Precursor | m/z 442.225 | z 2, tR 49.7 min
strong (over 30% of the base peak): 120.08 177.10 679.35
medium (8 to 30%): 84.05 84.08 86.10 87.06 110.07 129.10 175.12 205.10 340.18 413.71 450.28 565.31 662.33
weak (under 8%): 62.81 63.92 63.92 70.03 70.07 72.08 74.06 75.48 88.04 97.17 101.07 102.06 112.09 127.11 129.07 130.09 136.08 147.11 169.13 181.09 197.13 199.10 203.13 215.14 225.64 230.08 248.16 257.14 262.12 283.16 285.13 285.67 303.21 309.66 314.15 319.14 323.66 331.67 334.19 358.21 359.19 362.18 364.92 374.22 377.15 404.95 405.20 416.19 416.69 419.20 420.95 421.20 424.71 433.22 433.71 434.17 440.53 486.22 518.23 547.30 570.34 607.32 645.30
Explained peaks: Imm-K-NH3 84.08, Imm-N 87.06, Imm-D 88.04, Imm-R-NH3 112.09, Imm-F 120.08, y(1) 175.12, a(2) 177.10, b(2) 205.10, internal ND 230.08, internal FN 262.12, y(4)^2+ 283.16, y(2) 303.21, b(3) 319.14, y(5)-NH3^2+ 331.67, y(5)^2+ 340.18, internal FND 377.15, y(6)-NH3^2+ 405.20, y(6)^2+ 413.71, precursor-H2O^2+ 433.22, precursor-NH3^2+ 433.71, b(4) 434.17, y(3) 450.28, y(4)-H2O 547.30, y(4) 565.31, y(5)-NH3 662.33, y(5) 679.35
Interpretation: GFNDFKR
Match probability: 99%
Lower-ranked matches: none
Modified residues: none
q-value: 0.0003
Neutral mass: 882.435 Da

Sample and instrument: Species of origin: Drosophila melanogaster. Conditions of this sample: strain: S2R+; material: cells; genotype: control knockdown (lacZ dsRNA). The proteins underwent trypsin digestion. Acquired on Q Exactive Plus with HCD.